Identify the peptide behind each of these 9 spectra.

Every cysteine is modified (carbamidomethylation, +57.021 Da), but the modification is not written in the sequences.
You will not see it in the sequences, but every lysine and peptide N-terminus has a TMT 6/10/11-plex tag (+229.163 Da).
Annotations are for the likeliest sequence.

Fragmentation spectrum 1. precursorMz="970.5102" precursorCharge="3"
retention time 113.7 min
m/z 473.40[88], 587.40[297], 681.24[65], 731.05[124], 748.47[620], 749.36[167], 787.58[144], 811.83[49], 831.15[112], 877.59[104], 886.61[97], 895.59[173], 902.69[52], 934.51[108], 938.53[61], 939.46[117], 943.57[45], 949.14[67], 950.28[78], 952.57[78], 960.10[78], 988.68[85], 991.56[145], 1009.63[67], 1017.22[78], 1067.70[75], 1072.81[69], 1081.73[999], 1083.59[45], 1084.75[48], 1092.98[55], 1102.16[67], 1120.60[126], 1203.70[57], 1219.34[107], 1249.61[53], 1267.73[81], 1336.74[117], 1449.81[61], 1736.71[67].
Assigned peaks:
mz,ion
748.47,y4+
877.59,y5+
934.51,y6+
991.56,y7+
1120.60,y8+
1249.61,y9+
1336.74,y10+
1449.81,y11+
1219.34,y18++
473.40,b2+
587.40,b6++
681.24,b8++
731.05,b9++
787.58,b10++
831.15,b11++
895.59,b12++
960.10,b13++
988.68,b14++
1017.22,b15++
1081.73,b16++
1203.70,b18++
886.61,b12-H2O++
1267.73,b19++ or y19-H2O++
749.36,y4+ iso1
Best candidate: QDKPMDTSVLSEEGGEPFQK
Reliability: firm
Modifications: only the fixed ones
Calculated mass: 2908.5097 Da
Precursor mass error: -0.3 ppm
Measured neutral mass: 2908.509 Da

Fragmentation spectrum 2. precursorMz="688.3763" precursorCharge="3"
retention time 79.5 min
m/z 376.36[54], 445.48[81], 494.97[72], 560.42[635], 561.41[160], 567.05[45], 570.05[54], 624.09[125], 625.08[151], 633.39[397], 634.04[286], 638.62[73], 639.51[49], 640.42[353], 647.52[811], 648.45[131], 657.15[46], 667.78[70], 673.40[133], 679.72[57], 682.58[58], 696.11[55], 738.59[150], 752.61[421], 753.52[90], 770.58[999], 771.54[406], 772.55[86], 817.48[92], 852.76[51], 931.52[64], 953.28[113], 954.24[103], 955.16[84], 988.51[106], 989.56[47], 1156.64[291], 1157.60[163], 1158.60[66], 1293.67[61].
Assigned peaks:
mz,ion
376.36,y1+
560.42,y3+
673.40,y4+
770.58,y5+
567.05,y9++
624.09,y10++
817.48,b5+
931.52,b6+
988.51,b7+
494.97,b7++
1156.64,b9+
1293.67,b10+
647.52,b10++
696.11,b11++
752.61,b12++
570.05,b9-H2O++
682.58,precursor-H2O+++
561.41,y3+ iso1
771.54,y5+ iso1
989.56,b7+ iso1
1157.60,b9+ iso1
Best candidate: LQCGENGPAHPLPSK
Reliability: firm
Modifications: only the fixed ones
Calculated mass: 2062.1035 Da
Precursor mass error: +1.7 ppm
Measured neutral mass: 2062.107 Da

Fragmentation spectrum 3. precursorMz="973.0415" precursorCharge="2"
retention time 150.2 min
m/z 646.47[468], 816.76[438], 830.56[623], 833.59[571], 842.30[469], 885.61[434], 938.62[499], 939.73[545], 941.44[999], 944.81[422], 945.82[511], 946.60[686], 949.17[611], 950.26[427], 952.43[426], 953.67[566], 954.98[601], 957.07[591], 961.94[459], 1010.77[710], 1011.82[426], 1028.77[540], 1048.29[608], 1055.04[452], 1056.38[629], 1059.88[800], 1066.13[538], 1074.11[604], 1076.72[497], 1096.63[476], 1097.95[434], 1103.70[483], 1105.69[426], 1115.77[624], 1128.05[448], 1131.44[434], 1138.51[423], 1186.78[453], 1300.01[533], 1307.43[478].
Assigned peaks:
mz,ion
830.56,y7+
945.82,y8+
1186.78,y11+
1300.01,y12+
646.47,b3+
816.76,b5+
1115.77,b8+
Best candidate: WTELGALDILQMLGR
Reliability: good
Modifications: only the fixed ones
Calculated mass: 1944.0706 Da
Precursor mass error: -1.1 ppm
Measured neutral mass: 1944.068 Da

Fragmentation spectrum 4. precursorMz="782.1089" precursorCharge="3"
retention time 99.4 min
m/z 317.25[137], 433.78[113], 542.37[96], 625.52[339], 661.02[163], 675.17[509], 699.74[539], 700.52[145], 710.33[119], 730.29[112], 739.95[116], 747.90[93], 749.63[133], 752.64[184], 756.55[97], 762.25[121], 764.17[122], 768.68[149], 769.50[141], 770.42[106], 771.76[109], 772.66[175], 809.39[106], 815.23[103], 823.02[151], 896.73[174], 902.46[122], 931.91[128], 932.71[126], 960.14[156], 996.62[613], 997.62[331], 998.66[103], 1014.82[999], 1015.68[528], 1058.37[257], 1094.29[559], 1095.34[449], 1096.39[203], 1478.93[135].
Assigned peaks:
mz,ion
996.62,y10+
1478.93,y16+
739.95,y16++
902.46,y19++
1014.82,y21++
317.25,b1+
542.37,b3+
710.33,b5+
433.78,b6++
625.52,b11++
675.17,b12++
823.02,b16++
896.73,b17++
931.91,b18++
997.62,y10+ iso1
Best candidate: SPQPARPGSAAVPGAAFAPIPR
Reliability: good
Modifications: only the fixed ones
Calculated mass: 2343.3014 Da
Precursor mass error: +1.5 ppm
Measured neutral mass: 2343.305 Da

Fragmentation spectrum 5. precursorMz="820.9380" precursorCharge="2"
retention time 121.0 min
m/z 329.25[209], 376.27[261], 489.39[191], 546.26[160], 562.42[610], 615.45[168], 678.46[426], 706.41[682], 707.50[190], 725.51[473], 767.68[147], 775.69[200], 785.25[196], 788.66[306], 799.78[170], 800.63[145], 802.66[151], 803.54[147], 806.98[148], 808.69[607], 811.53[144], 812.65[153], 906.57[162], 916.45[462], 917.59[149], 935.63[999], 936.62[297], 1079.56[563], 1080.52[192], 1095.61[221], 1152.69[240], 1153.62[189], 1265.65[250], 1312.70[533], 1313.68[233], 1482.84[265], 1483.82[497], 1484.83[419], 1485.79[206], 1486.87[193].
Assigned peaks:
mz,ion
376.27,y1+
562.42,y2+
725.51,y3+
935.63,y5+
1095.61,y6+
1152.69,y7+
1312.70,y8+
329.25,b1+
489.39,b2+
546.26,b3+
706.41,b4+
916.45,b6+
1079.56,b7+
1265.65,b8+
917.59,b6+ iso1
936.62,y5+ iso1
1080.52,b7+ iso1
1153.62,y7+ iso1
1313.68,y8+ iso1
Best candidate: VCGCPLYWK
Reliability: firm
Modifications: only the fixed ones
Calculated mass: 1639.8620 Da
Precursor mass error: -0.4 ppm
Measured neutral mass: 1639.861 Da

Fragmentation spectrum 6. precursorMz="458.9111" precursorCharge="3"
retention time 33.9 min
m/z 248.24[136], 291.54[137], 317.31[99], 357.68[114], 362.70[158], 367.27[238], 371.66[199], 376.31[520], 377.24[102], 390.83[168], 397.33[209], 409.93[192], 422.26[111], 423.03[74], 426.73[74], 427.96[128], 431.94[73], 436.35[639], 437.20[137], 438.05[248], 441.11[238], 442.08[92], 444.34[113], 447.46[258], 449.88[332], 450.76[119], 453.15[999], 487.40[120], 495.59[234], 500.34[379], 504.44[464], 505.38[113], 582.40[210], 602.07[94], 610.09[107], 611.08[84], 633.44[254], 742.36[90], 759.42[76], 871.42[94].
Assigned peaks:
mz,ion
376.31,y1+
504.44,y2+
633.44,y3+
317.31,y3++
397.33,y4++
441.11,y5++
367.27,b1+
248.24,b2++
582.40,b3+
742.36,b4+
371.66,b4++
871.42,b5+
436.35,b5++
500.34,b6++
487.40,y2-NH3+
431.94,y5-H2O++
362.70,b4-H2O++
453.15,precursor-H2O+++
377.24,y1+ iso1
505.38,y2+ iso1
Best candidate: HQSCEQK
Reliability: firm
Modifications: only the fixed ones
Calculated mass: 1373.7127 Da
Precursor mass error: -0.9 ppm
Measured neutral mass: 1373.711 Da

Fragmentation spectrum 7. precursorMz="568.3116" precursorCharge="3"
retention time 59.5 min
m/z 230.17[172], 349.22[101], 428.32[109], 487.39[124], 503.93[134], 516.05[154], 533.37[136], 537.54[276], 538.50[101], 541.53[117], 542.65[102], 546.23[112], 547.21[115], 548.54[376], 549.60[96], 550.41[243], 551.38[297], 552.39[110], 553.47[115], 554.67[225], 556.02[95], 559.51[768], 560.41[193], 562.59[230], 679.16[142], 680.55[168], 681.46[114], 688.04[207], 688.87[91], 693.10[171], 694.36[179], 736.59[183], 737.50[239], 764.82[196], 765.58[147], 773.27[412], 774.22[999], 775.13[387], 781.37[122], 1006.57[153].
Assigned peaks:
mz,ion
694.36,y6+
781.37,y7+
1006.57,y9+
503.93,y9++
688.04,y12++
428.32,b2+
541.53,b3+
349.22,b4++
548.54,b8++
693.10,b10++
736.59,b11++
764.82,b12++
680.55,b4-NH3+
562.59,precursor-H2O+++
Best candidate: VVLRPQSSCQSGR
Reliability: firm
Modifications: only the fixed ones
Calculated mass: 1701.9147 Da
Precursor mass error: -1.0 ppm
Measured neutral mass: 1701.913 Da

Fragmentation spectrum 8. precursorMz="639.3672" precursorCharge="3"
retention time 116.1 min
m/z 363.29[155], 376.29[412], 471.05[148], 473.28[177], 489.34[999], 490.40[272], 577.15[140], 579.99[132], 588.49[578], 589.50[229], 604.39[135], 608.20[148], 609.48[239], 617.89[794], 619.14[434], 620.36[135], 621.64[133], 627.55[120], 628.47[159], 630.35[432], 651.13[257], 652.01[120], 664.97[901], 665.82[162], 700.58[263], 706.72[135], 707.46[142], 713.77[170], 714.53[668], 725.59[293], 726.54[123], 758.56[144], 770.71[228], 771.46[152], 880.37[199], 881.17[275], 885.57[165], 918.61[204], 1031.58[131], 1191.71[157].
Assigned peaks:
mz,ion
376.29,y1+
588.49,y3+
725.59,y4+
363.29,y4++
885.57,y5+
579.99,y7++
700.58,y9++
630.35,b4+
758.56,b5+
918.61,b6+
1031.58,b7+
1191.71,b8+
664.97,b9++
714.53,b10++
707.46,y4-H2O+
489.34,y2+ or a3+
589.50,y3+ iso1
726.54,y4+ iso1
Best candidate: LSSIQCICHVIK
Reliability: firm
Modifications: only the fixed ones
Calculated mass: 1915.0789 Da
Precursor mass error: +0.5 ppm
Measured neutral mass: 1915.080 Da

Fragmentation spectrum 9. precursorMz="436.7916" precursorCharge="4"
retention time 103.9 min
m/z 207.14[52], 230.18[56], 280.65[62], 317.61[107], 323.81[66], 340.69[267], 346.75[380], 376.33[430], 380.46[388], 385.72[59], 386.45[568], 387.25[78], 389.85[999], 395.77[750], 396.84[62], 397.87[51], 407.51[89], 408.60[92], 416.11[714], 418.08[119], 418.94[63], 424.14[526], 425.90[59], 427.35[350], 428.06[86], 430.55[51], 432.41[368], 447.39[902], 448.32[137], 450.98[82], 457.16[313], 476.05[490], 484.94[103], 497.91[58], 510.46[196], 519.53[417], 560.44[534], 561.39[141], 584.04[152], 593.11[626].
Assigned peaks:
mz,ion
376.33,y1+
447.39,y2+
560.44,y3+
407.51,b3++
476.05,b4++
519.53,b5++
346.75,b5+++
593.11,b6++
395.77,b6+++
510.46,b5-H2O++
584.04,b6-H2O++
432.41,precursor-H2O++++
448.32,y2+ iso1
561.39,y3+ iso1
Best candidate: KLLHSFLAK
Reliability: good
Modifications: only the fixed ones
Calculated mass: 1743.1379 Da
Precursor mass error: -0.4 ppm
Measured neutral mass: 1743.137 Da

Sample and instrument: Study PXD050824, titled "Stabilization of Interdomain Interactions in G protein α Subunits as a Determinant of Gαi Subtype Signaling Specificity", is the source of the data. In terms of species, the sample is from Homo sapiens. The digestion used trypsin. Fragment spectra were generated by CID and measured on Orbitrap Fusion. The fragment scans are low resolution (about ±0.5 m/z).